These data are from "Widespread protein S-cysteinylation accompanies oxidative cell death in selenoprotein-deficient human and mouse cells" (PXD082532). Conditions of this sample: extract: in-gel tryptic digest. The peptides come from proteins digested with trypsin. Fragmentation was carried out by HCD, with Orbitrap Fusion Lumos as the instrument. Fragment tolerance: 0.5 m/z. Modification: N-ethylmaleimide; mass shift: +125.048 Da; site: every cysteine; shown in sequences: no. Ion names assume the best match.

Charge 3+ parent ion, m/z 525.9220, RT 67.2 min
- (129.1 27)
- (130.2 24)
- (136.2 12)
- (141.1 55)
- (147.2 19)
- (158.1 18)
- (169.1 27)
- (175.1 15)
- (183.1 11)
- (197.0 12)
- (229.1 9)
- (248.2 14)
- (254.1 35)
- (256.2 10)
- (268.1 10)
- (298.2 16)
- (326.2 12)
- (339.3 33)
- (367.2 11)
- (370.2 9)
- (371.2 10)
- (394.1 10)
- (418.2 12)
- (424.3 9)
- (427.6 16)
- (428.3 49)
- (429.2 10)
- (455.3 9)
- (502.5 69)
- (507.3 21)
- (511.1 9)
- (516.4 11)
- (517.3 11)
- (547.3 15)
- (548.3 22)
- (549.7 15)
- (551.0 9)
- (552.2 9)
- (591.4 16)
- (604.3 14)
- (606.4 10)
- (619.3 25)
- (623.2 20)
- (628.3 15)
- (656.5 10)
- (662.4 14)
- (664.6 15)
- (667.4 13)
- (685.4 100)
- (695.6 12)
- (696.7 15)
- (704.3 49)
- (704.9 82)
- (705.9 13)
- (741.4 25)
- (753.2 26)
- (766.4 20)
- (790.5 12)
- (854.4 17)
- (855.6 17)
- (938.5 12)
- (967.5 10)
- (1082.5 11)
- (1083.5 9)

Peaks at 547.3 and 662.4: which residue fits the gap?
The residue mass of aspartate (D) is 115.0, which matches the gap of 115.1.

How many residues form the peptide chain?
Residue count: 12.

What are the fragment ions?
147.2 y1, 248.2 y2, 547.3 y4, 662.4 y5, 790.5 y6, 1082.5 y8, 704.3 y10²⁺, 753.2 y11²⁺, 502.5 y11³⁺, 169.1 b2, 623.2 b5, 129.1 y1-H2O, 141.1 a2, 136.2 imm(Y), 1083.5 y8 iso1

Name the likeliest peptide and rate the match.
APPCEYKDWLTK
Match probability: 99%
Close rivals: none found

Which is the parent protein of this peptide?
DNA-dependent protein kinase catalytic subunit (PRKDC, P78527, Homo sapiens), residues 3834 to 3845.